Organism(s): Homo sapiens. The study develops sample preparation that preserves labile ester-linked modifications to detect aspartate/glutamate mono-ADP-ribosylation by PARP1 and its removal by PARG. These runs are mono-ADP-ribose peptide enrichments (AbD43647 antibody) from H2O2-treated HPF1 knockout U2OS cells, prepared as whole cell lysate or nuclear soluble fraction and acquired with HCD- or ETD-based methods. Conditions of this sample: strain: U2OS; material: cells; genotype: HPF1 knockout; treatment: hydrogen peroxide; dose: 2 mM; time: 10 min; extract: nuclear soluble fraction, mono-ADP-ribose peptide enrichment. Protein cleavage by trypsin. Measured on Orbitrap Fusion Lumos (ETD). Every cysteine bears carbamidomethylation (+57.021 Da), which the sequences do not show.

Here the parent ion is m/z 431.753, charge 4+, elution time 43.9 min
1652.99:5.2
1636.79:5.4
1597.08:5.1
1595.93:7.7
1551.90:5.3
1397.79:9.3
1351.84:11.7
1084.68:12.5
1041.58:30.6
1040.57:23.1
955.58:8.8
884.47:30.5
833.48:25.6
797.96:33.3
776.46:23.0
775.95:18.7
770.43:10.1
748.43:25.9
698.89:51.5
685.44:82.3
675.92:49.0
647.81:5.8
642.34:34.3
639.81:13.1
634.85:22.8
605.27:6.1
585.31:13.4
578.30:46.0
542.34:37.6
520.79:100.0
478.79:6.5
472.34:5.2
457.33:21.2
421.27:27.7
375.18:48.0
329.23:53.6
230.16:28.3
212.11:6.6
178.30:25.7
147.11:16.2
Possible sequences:
1. HGYIPGKNRDLKVVK, 0.99
Matched intensity: 80%
From protein: Coronin-1C (CORO1C, Q9ULV4)
Organism: Homo sapiens
Neutral mass: 1722.983 Da
Fragment ions: 147.11 -> y(1)+ | 212.11 -> c(2)+ | 230.16 -> z(2)+ | 329.23 -> z(3)+ | 375.18 -> c(3)+ | 421.27 -> z(7)++ | 457.33 -> z(4)+ | 520.79 -> c(9)++ | 542.34 -> z(9)++ | 578.30 -> c(10)++ | 585.31 -> c(5)+ | 634.85 -> c(11)++ | 642.34 -> c(6)+ | 675.92 -> z(12)++ | 685.44 -> z(6)+ | 698.89 -> c(12)++ | 748.43 -> c(13)++ | 770.43 -> c(7)+ | 797.96 -> c(14)++ | 884.47 -> c(8)+ | 955.58 -> z(8)+ | 1040.57 -> c(9)+ | 1084.68 -> z(9)+H+ | 1351.84 -> z(12)+H+